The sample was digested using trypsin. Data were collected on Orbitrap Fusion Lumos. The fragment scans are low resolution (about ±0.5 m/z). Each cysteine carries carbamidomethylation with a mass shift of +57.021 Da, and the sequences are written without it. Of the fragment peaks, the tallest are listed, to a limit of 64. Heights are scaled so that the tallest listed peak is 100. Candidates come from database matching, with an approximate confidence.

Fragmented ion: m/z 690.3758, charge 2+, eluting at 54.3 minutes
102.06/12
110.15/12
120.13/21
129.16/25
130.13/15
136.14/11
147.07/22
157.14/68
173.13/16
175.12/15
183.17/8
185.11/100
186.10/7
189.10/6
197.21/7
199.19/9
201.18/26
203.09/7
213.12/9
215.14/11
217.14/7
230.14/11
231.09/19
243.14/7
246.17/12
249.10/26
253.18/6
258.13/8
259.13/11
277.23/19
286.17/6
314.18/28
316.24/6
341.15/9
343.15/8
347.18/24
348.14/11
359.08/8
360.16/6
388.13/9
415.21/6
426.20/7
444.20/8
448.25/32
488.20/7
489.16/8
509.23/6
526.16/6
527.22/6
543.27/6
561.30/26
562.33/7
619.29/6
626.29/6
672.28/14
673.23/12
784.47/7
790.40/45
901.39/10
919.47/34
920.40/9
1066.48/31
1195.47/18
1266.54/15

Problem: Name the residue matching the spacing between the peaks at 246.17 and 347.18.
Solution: The difference is 101.01, which corresponds to threonine (T), residue mass 101.05.

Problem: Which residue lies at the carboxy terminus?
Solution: Lysine (K).

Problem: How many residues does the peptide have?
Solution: A total of 12 residues.

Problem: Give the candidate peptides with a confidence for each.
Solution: IAEFETQLTTVK
Match confidence: secure, 99%

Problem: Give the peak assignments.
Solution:
- b2, 185.11
- a2, 157.14
- y7, 790.40
- y8, 919.47
- y4, 448.25
- y9, 1066.48
- b3, 314.18
- y5, 561.30
- y3, 347.18
- y1, 147.07
- F immonium, 120.13
- y10, 1195.47
- y11, 1266.54
- y6-NH3, 672.28
- y2, 246.17
- y8-H2O, 901.39
- y8+i, 920.40
- b4-NH3, 444.20
- a3, 286.17
- y5-H2O, 543.27